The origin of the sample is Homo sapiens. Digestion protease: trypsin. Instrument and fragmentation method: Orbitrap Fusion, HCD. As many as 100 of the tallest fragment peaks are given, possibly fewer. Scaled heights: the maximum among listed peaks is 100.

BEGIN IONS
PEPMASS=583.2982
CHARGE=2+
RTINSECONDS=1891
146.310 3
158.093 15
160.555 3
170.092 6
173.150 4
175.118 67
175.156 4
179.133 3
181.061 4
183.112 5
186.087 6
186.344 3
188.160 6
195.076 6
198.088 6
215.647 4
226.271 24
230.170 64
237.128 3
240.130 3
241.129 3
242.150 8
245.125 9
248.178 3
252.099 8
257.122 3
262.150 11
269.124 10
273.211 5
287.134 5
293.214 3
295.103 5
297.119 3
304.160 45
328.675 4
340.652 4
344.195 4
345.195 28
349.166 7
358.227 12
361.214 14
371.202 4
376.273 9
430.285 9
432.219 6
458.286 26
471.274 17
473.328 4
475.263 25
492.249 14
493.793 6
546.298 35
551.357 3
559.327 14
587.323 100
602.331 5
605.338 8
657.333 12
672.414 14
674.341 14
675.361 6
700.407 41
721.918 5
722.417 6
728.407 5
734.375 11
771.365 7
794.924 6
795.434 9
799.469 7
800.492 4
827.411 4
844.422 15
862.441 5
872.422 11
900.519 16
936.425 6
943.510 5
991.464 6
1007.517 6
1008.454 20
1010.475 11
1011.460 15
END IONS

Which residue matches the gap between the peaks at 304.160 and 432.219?
That is a gap of 128.059, so it matches glutamine (Q) (residue mass 128.059).

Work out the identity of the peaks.
175.118: y1, 304.160: y2, 432.219: y3, 674.341: y5, 361.214: b1, 492.249: b2, 605.338: b3, 734.375: b4, 862.441: b5, 991.464: b6, 158.093: y1-NH3, 287.134: y2-NH3, 328.675: y5-H2O++, 587.323: b3-H2O, 844.422: b5-H2O, 230.170: intact tag

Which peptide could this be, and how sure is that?
1. [TMT6plex]-MMLEQER	high

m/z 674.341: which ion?
m/z: 674.341 | Ion: y5 | Description: the last 5 residues (LEQER), charge 1+

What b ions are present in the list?
b1, b2, b3, b4, b5 and b6.

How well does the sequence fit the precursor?
Against the calculated m/z of 583.2990, the error is -1.3 ppm.